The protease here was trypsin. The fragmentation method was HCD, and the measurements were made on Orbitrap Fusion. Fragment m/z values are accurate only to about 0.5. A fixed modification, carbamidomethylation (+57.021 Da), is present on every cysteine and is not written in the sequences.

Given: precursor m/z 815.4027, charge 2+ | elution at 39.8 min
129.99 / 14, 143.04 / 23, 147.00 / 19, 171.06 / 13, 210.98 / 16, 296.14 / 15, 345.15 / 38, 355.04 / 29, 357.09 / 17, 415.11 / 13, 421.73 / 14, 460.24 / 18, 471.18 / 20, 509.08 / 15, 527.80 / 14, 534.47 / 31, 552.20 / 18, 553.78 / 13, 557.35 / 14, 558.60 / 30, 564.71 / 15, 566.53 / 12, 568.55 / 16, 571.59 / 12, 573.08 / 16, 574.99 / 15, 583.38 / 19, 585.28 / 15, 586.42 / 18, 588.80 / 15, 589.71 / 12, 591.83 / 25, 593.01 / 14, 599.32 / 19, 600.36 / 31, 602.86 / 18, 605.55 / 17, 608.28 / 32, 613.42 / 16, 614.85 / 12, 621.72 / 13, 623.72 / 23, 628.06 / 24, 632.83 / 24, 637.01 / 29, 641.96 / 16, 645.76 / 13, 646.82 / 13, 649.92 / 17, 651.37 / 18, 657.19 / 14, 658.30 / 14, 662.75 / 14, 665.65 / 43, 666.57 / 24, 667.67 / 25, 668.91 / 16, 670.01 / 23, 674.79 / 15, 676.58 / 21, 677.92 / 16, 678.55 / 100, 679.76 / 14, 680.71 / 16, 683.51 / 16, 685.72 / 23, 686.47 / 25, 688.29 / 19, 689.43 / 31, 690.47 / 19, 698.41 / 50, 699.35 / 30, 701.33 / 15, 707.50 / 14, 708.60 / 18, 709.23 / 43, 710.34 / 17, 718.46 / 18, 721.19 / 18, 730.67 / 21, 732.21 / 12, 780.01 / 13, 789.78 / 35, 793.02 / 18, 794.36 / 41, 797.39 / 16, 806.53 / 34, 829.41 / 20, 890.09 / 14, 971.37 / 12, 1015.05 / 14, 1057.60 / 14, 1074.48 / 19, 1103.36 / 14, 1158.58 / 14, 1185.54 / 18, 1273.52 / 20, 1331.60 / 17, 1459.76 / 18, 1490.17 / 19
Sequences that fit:
  AVEDGTLDKDDNPLK 99%
Modified residues: none | Calculated monoisotopic mass: 1628.7893 Da | Bond coverage: 13 of 14 | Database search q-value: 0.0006 | Order not fixed by the main ion series: P13-L14
Matched peaks:
143.04,a2
147.00,y1
171.06,b2
357.09,y3
415.11,b4
471.18,y4
573.08,b6
586.42,y5
608.28,y11++
665.65,y12++
686.47,b7
701.33,y6
780.01,y14++
806.53,precursor-H2O++
829.41,y7
1057.60,y9
1158.58,y10
1273.52,b12
1459.76,y13